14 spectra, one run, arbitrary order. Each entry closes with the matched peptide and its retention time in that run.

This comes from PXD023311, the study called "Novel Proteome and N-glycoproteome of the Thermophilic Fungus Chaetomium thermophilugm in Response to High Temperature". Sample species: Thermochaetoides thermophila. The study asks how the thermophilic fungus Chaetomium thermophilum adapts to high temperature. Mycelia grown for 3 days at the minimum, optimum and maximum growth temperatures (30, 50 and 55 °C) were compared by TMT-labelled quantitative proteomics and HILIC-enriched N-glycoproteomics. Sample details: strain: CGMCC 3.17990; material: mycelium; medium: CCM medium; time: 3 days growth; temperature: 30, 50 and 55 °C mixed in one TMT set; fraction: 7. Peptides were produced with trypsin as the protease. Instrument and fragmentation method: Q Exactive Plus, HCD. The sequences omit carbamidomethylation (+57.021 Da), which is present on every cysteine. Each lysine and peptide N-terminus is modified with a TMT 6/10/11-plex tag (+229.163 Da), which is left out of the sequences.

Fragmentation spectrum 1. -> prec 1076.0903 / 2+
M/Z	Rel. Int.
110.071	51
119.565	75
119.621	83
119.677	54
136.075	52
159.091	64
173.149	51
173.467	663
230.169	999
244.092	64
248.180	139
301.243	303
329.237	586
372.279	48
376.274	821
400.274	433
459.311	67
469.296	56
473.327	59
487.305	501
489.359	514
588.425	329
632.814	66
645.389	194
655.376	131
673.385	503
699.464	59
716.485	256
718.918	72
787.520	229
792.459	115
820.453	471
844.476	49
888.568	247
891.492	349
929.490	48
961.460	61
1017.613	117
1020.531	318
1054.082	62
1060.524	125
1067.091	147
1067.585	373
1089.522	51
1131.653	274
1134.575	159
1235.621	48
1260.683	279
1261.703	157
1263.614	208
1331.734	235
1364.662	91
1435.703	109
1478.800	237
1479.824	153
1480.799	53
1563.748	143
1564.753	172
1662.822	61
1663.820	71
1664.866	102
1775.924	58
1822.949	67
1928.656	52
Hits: {"VASWFAENETAQVIK": 0.99}
Ions assigned: 159.091 (W immonium), 230.169 (cleaved tag), 244.092 (internal EN), 301.243 (a1), 329.237 (b1), 372.279 (a2), 376.274 (y1), 400.274 (b2), 459.311 (a3), 469.296 (b3-H2O), 487.305 (b3), 489.359 (y2), 588.425 (y3), 645.389 (a4), 655.376 (b4-H2O), 673.385 (b4), 699.464 (y4-NH3), 716.485 (y4), 787.520 (y5), 792.459 (a5), 820.453 (b5), 888.568 (y6), 891.492 (b6), 1017.613 (y7), 1020.531 (b7), 1067.091 (precursor-H2O++), 1067.585 (precursor-NH3++), 1131.653 (y8), 1134.575 (b8), 1235.621 (a9), 1263.614 (b9), 1331.734 (y10), 1364.662 (b10), 1435.703 (b11), 1478.800 (y11), 1563.748 (b12), 1564.753 (b12 13C), 1662.822 (b13), 1663.820 (b13 13C), 1664.866 (y12), 1775.924 (b14), 1822.949 (y14)
RT (min): 30.8

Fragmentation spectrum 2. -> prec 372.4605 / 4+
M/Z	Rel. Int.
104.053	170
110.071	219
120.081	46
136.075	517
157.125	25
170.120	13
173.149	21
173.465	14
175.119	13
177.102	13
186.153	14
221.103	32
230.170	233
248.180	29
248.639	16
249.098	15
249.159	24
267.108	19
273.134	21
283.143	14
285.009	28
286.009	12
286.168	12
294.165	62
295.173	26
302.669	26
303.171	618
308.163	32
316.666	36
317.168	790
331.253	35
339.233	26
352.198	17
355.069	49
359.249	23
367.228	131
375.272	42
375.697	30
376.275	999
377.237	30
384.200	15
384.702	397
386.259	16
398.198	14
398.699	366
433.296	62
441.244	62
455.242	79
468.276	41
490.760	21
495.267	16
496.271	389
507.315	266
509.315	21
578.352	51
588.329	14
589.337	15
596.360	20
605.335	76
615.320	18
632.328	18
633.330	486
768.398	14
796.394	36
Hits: {"HEHYLAMK": 0.99}
Ions assigned: 104.053 (M immonium), 110.071 (H immonium), 136.075 (Y immonium), 230.170 (cleaved tag), 248.639 (b2++), 249.098 (internal EH-H2O), 267.108 (internal EH), 308.163 (b3-H2O++), 317.168 (b3++), 339.233 (a1), 359.249 (y1-NH3), 367.228 (b1), 376.275 (y1), 398.699 (b4++), 455.242 (b5++), 468.276 (a2), 490.760 (b6++), 496.271 (b2), 507.315 (y2), 578.352 (y3), 605.335 (a3), 615.320 (b3-H2O), 633.330 (b3), 768.398 (a4), 796.394 (b4)
RT (min): 11.5

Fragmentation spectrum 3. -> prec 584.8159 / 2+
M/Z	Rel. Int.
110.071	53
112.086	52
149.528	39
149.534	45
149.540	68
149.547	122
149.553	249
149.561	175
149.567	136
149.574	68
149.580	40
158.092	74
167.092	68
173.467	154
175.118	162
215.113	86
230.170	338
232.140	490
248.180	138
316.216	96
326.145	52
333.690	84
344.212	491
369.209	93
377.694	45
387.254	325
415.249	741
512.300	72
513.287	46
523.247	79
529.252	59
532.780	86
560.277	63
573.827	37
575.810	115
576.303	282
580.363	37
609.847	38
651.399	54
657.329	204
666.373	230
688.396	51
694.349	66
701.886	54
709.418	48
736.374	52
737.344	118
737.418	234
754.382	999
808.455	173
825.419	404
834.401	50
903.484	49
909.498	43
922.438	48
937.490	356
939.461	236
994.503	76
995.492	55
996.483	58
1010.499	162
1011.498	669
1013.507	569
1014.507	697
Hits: {"NAPPGAAEGR": 0.99}
Ions assigned: 112.086 (R-NH3 immonium), 158.092 (y1-NH3), 175.118 (y1), 215.113 (y2-NH3), 230.170 (cleaved tag), 232.140 (y2), 316.216 (a1), 344.212 (b1), 377.694 (y8++), 387.254 (a2), 415.249 (b2), 512.300 (b3), 523.247 (internal PPGAAE), 560.277 (y6), 575.810 (precursor-H2O++), 576.303 (precursor-NH3++), 657.329 (y7), 666.373 (b5), 709.418 (a6), 736.374 (y8-H2O), 737.418 (b6), 754.382 (y8), 808.455 (b7), 825.419 (y9), 909.498 (a8), 937.490 (b8), 994.503 (b9)
RT (min): 7.2

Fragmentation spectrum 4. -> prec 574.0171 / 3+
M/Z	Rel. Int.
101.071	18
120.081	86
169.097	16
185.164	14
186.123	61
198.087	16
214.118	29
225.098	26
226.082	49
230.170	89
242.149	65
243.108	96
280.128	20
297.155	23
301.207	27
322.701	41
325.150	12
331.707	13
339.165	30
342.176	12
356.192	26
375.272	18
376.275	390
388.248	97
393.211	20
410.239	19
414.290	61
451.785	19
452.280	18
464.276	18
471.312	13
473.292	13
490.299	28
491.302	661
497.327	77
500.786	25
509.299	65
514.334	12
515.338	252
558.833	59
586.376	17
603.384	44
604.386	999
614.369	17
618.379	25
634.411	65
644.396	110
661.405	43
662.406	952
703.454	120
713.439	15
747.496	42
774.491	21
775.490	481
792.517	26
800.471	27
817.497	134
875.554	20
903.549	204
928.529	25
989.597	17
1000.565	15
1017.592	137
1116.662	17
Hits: {"ALTFLQNVIDK": 0.99}
Ions assigned: 101.071 (Q immonium), 120.081 (F immonium), 186.123 (internal NV-CO), 214.118 (internal NV), 230.170 (cleaved tag), 242.149 (internal LQ), 243.108 (internal QN), 301.207 (b1), 342.176 (internal QNV), 356.192 (internal LQN), 376.275 (y1), 414.290 (b2), 464.276 (y6-H2O++), 473.292 (y2-H2O), 491.302 (y2), 497.327 (b3-H2O), 515.338 (b3), 586.376 (y3-H2O), 604.386 (y3), 634.411 (a4), 644.396 (b4-H2O), 662.406 (b4), 703.454 (y4), 747.496 (a5), 775.490 (b5), 800.471 (y5-NH3), 817.497 (y5), 875.554 (a6), 903.549 (b6), 928.529 (y6-NH3), 989.597 (a7), 1000.565 (b7-NH3), 1017.592 (b7), 1116.662 (b8)
RT (min): 34.3

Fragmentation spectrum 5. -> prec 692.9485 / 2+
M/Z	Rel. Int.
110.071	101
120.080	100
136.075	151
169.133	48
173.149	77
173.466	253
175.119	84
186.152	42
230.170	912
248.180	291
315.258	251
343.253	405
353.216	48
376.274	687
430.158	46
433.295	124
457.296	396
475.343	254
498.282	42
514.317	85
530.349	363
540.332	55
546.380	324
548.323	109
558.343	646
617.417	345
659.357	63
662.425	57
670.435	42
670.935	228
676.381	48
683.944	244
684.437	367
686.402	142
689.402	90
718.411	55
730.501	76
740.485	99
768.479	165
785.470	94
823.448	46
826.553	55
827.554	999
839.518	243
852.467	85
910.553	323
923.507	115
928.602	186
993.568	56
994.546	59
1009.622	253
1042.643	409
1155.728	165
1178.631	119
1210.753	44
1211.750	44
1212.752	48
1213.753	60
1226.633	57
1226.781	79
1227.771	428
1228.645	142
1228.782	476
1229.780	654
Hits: {"LNTPIAAVK": 0.99}
Ions assigned: 230.170 (cleaved tag), 315.258 (a1), 343.253 (b1), 353.216 (internal PIAA), 376.274 (y1), 457.296 (b2), 475.343 (y2), 530.349 (a3), 540.332 (b3-H2O), 546.380 (y3), 558.343 (b3), 617.417 (y4), 683.944 (precursor-H2O++), 684.437 (precursor-NH3++), 730.501 (y5), 740.485 (a5), 768.479 (b5), 827.554 (y6), 839.518 (b6), 910.553 (b7), 928.602 (y7), 1009.622 (b8), 1042.643 (y8)
RT (min): 21.3

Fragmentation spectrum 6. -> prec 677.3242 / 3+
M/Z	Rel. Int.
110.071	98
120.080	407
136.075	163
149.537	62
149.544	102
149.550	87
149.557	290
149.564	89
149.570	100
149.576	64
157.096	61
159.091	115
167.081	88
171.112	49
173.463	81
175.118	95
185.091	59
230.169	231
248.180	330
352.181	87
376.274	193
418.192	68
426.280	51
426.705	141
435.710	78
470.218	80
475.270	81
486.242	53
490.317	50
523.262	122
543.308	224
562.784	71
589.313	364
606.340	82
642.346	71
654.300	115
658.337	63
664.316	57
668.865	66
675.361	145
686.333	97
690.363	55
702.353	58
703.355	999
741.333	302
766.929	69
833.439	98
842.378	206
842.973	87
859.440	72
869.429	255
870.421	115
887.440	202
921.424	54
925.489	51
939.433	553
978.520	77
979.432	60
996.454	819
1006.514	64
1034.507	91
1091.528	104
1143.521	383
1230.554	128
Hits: {"TGSNNPSFGPTSMFNSR": 0.99}
Ions assigned: 120.080 (F immonium), 157.096 (internal PS-CO), 167.081 (internal PS-H2O), 175.118 (y1), 185.091 (internal PS), 230.169 (cleaved tag), 470.218 (y8++), 475.270 (b3), 523.262 (y4), 589.313 (b4), 654.300 (y5), 675.361 (a5), 686.333 (b5-NH3), 703.355 (b5), 741.333 (y6), 842.378 (y7), 859.440 (a7), 869.429 (b7-H2O), 870.421 (b7-NH3), 887.440 (b7), 921.424 (y8-H2O), 939.433 (y8), 979.432 (y9-NH3), 996.454 (y9), 1006.514 (a8), 1034.507 (b8), 1091.528 (b9), 1143.521 (y10), 1230.554 (y11)
RT (min): 22.7

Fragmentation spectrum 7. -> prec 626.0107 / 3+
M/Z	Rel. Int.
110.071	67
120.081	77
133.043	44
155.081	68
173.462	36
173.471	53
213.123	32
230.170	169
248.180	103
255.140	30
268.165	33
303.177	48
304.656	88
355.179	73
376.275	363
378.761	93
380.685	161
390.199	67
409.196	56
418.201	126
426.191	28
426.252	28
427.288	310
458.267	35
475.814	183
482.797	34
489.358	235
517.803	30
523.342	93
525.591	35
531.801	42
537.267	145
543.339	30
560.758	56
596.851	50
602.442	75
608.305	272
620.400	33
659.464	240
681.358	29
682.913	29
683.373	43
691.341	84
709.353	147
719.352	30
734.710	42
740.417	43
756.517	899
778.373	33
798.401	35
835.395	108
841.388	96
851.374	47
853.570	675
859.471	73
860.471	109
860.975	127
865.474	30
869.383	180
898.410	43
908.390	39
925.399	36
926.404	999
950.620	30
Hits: {"CFATCGPPPGLIK": 0.99}
Ions assigned: 120.081 (F immonium), 133.043 (C(cam) immonium), 155.081 (internal GP), 230.170 (cleaved tag), 268.165 (internal PGL), 376.275 (y1), 378.761 (y5++), 390.199 (b1), 427.288 (y6++), 475.814 (y7++), 489.358 (y2), 537.267 (b2), 602.442 (y3), 608.305 (b3), 659.464 (y4), 681.358 (a4), 691.341 (b4-H2O), 709.353 (b4), 756.517 (y5), 841.388 (a5), 851.374 (b5-H2O), 853.570 (y6), 869.383 (b5), 898.410 (a6), 908.390 (b6-H2O), 926.404 (b6), 950.620 (y7)
RT (min): 24.7

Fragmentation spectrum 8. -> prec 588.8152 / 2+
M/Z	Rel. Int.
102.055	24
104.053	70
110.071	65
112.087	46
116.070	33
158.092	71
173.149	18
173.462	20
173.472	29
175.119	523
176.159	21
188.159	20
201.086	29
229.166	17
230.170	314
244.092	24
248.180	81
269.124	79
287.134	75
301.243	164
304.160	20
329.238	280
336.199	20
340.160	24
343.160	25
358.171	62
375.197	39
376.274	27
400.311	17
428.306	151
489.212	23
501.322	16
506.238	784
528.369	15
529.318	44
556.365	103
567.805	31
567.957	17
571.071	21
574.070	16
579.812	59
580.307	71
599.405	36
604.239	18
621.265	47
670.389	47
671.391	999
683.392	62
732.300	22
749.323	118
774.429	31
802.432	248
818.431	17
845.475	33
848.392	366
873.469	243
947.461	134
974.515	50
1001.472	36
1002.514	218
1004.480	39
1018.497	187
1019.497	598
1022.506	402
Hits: {"VVQDMAER": 0.99}
Ions assigned: 102.055 (E immonium), 104.053 (M immonium), 112.087 (R-NH3 immonium), 158.092 (y1-NH3), 175.119 (y1), 201.086 (internal AE), 230.170 (cleaved tag), 244.092 (internal QD), 287.134 (y2-NH3), 301.243 (a1), 304.160 (y2), 329.238 (b1), 343.160 (internal VQD), 358.171 (y3-NH3), 375.197 (y3), 400.311 (a2), 428.306 (b2), 489.212 (y4-NH3), 506.238 (y4), 528.369 (a3), 556.365 (b3), 579.812 (precursor-H2O++), 580.307 (precursor-NH3++), 604.239 (y5-NH3), 621.265 (y5), 671.391 (b4), 732.300 (y6-NH3), 749.323 (y6), 802.432 (b5), 845.475 (a6), 848.392 (y7), 873.469 (b6), 974.515 (a7), 1002.514 (b7)
RT (min): 14.4

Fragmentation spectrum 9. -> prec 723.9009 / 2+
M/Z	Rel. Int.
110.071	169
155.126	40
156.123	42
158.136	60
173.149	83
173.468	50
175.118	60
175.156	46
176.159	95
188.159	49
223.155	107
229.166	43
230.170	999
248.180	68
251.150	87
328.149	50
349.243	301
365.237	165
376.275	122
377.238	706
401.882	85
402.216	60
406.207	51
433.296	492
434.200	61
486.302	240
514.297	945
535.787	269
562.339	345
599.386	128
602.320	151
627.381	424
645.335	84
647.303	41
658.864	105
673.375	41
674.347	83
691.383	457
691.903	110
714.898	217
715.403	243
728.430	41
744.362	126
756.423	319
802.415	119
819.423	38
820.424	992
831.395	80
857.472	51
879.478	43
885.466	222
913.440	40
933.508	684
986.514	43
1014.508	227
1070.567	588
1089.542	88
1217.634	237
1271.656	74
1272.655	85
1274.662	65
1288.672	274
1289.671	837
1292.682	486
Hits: {"FHIEEEGK": 0.99}
Ions assigned: 110.071 (H immonium), 223.155 (internal HI-CO), 230.170 (cleaved tag), 251.150 (internal HI), 349.243 (a1), 376.275 (y1), 377.238 (b1), 433.296 (y2), 486.302 (a2), 514.297 (b2), 535.787 (y7++), 562.339 (y3), 599.386 (a3), 627.381 (b3), 673.375 (y4-H2O), 691.383 (y4), 714.898 (precursor-H2O++), 715.403 (precursor-H2O++ 13C), 728.430 (a4), 756.423 (b4), 802.415 (y5-H2O), 820.424 (y5), 857.472 (a5), 885.466 (b5), 933.508 (y6), 986.514 (a6), 1014.508 (b6), 1070.567 (y7)
RT (min): 16.1

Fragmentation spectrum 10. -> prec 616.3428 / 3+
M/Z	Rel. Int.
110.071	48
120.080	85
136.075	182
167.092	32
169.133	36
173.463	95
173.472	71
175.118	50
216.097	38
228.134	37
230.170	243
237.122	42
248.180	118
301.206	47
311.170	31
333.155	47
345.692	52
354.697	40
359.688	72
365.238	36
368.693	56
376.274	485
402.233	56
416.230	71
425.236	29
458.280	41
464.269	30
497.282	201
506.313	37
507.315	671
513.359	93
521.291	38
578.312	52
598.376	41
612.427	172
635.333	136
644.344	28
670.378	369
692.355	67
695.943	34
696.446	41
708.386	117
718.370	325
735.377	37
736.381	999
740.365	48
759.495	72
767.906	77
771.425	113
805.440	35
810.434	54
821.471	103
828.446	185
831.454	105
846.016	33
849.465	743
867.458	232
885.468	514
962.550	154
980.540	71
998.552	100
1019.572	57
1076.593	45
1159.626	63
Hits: {"AYGGGTILGGTYMK": 0.99}
Ions assigned: 136.075 (Y immonium), 216.097 (internal GGT), 228.134 (internal LGG), 230.170 (cleaved tag), 301.206 (b1), 376.274 (y1), 464.269 (b2), 507.315 (y2), 521.291 (b3), 578.312 (b4), 635.333 (b5), 670.378 (y3), 708.386 (a6), 718.370 (b6-H2O), 736.381 (b6), 771.425 (y4), 810.434 (y5-H2O), 821.471 (a7), 828.446 (y5), 831.454 (b7-H2O), 849.465 (b7), 867.458 (y6-H2O), 885.468 (y6), 962.550 (b8), 980.540 (y7-H2O), 998.552 (y7), 1019.572 (b9), 1076.593 (b10), 1159.626 (b11-H2O)
RT (min): 25.5

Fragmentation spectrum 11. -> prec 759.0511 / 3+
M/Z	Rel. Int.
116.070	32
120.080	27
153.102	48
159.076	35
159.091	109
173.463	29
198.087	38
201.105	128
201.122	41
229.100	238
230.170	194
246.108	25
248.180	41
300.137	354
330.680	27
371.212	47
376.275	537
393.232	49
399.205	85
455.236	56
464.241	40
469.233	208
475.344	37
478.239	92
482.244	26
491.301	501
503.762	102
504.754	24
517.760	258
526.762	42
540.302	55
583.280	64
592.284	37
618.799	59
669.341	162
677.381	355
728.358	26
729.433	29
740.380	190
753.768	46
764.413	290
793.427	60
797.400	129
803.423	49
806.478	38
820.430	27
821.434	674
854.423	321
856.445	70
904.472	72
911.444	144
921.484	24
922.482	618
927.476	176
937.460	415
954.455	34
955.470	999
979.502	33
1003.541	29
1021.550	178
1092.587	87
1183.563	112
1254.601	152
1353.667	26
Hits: {"YFEAGGTPMAVTGSWDK": 0.99}
Ions assigned: 120.080 (F immonium), 159.076 (internal GT), 159.091 (W immonium), 201.105 (internal PM-CO), 201.122 (internal VT), 229.100 (internal PM), 230.170 (cleaved tag), 246.108 (internal TGS), 300.137 (internal PMA), 330.680 (y3-NH3++), 376.275 (y1), 393.232 (b1), 399.205 (internal PMAV), 491.301 (y2), 540.302 (b2), 669.341 (b3), 677.381 (y3), 740.380 (b4), 764.413 (y4), 797.400 (b5), 803.423 (y5-H2O), 821.434 (y5), 854.423 (b6), 904.472 (y6-H2O), 922.482 (y6), 927.476 (a7), 937.460 (b7-H2O), 955.470 (b7), 1003.541 (y7-H2O), 1021.550 (y7), 1092.587 (y8), 1183.563 (b9), 1254.601 (b10), 1353.667 (b11)
RT (min): 29.0

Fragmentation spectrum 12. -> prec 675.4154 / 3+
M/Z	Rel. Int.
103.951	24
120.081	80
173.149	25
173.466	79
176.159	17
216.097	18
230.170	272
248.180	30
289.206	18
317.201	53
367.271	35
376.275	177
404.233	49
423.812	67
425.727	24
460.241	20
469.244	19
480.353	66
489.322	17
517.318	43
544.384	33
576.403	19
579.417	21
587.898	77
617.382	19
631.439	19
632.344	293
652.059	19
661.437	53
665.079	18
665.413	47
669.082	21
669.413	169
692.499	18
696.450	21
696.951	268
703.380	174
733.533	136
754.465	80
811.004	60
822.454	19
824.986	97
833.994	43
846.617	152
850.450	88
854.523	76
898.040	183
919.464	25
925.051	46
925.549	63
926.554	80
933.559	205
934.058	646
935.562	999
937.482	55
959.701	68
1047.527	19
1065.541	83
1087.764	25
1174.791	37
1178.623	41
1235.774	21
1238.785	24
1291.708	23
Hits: {"SSIDAFSQIIKK": 0.99}
Ions assigned: 120.081 (F immonium), 216.097 (internal SQ), 230.170 (cleaved tag), 289.206 (a1), 317.201 (b1), 367.271 (y2++), 376.275 (y1), 404.233 (b2), 423.812 (y3++), 480.353 (y4++), 489.322 (a3), 517.318 (b3), 544.384 (y5++), 587.898 (y6++), 632.344 (b4), 661.437 (y7++), 669.413 (precursor-H2O+++), 696.951 (y8++), 703.380 (b5), 733.533 (y2), 754.465 (y9++), 811.004 (y10++), 822.454 (a6), 824.986 (b11++), 846.617 (y3), 850.450 (b6), 854.523 (y11++), 919.464 (b7-H2O), 937.482 (b7), 959.701 (y4), 1047.527 (b8-H2O), 1065.541 (b8), 1087.764 (y5), 1174.791 (y6), 1178.623 (b9), 1291.708 (b10)
RT (min): 26.7

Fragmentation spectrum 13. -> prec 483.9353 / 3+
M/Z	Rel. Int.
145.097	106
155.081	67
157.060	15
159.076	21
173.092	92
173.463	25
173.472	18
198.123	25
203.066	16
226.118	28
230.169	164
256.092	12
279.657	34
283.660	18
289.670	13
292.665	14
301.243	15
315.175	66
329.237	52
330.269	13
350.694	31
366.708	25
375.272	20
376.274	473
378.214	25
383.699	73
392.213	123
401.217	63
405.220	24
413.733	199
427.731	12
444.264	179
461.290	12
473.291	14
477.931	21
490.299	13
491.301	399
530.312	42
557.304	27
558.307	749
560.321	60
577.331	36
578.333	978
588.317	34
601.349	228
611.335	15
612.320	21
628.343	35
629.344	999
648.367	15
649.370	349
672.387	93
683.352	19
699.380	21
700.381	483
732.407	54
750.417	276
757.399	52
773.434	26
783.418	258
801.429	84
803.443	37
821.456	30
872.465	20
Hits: {"VDNAATASDK": 0.99}
Ions assigned: 145.097 (internal AT-CO), 155.081 (internal AT-H2O), 159.076 (internal AS), 173.092 (internal AT), 203.066 (internal SD), 230.169 (cleaved tag), 289.670 (y3++), 301.243 (a1), 329.237 (b1), 366.708 (y5-H2O++), 376.274 (y1), 444.264 (b2), 473.291 (y2-H2O), 477.931 (precursor-H2O+++), 491.301 (y2), 530.312 (a3), 558.307 (b3), 560.321 (y3-H2O), 578.333 (y3), 601.349 (a4), 611.335 (b4-H2O), 612.320 (b4-NH3), 629.344 (b4), 649.370 (y4), 672.387 (a5), 683.352 (b5-NH3), 700.381 (b5), 732.407 (y5-H2O), 750.417 (y5), 773.434 (a6), 783.418 (b6-H2O), 801.429 (b6), 803.443 (y6-H2O), 821.456 (y6), 872.465 (b7)
RT (min): 11.0

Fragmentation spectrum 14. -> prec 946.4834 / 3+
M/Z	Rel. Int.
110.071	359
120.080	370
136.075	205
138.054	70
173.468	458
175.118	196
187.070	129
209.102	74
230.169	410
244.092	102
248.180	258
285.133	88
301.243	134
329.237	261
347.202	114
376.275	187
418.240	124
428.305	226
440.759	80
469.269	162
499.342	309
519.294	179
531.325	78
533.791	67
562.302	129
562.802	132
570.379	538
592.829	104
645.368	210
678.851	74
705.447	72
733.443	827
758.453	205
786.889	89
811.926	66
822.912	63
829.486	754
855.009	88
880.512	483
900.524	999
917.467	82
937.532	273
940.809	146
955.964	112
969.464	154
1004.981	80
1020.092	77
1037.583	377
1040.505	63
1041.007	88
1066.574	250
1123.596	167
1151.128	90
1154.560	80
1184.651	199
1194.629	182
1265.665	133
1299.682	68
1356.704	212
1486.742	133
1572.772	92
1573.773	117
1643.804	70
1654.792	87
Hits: {"VVAAYFGEGAASEGDFHAALNIAATR": 0.99}
Ions assigned: 110.071 (H immonium), 120.080 (F immonium), 136.075 (Y immonium), 175.118 (y1), 187.070 (internal GE), 209.102 (internal HA), 230.169 (cleaved tag), 244.092 (internal GEG), 285.133 (internal FH), 301.243 (a1), 329.237 (b1), 347.202 (y3), 418.240 (y4), 428.305 (b2), 499.342 (b3), 519.294 (y10++), 531.325 (y5), 570.379 (b4), 592.829 (y11++), 645.368 (y6), 678.851 (y13++), 705.447 (a5), 733.443 (b5), 758.453 (y7), 786.889 (y15++), 829.486 (y8), 880.512 (b6), 900.524 (y9), 937.532 (b7), 940.809 (precursor-NH3+++), 969.464 (b17++), 1004.981 (b18++), 1037.583 (y10), 1040.505 (b19++), 1041.007 (b19++ 13C), 1066.574 (b8), 1123.596 (b9), 1184.651 (y11), 1194.629 (b10), 1265.665 (b11), 1299.682 (y12), 1356.704 (y13), 1572.772 (y15), 1573.773 (y15 13C), 1643.804 (y16)
RT (min): 30.7